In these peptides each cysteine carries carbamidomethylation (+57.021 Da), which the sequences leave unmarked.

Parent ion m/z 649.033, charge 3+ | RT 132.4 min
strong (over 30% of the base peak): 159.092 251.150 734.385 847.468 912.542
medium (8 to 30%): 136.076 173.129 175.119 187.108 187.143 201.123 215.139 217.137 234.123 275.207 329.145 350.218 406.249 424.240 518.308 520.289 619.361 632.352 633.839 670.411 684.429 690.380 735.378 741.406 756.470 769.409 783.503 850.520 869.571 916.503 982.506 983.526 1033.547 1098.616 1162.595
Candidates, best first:
#1 ISLKELVEWIDVNMKK (confidence 99%)
Modifications: none
Monoisotopic mass: 1944.0754 Da
Matched intensity: 56%
Bonds covered: 11 of 15
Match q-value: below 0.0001
Species: Nematostella vectensis
Observed mass: 1944.077 Da
Ions assigned:
y2	275.207
y3	406.249
y4	520.289
y5	619.361
y6	734.385
y7	847.468
y7++	424.240
y8	1033.547
y9	1162.595
y15++	916.503
b2	201.123
b6	684.429
b7	783.503
b8	912.542
b9	1098.616
a2	173.129
internal DVN	329.145
immonium W	159.092

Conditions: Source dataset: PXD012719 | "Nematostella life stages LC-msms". Organism: Nematostella vectensis. Cleaved with trypsin. Spectra were acquired by HCD fragmentation; the instrument was Q Exactive.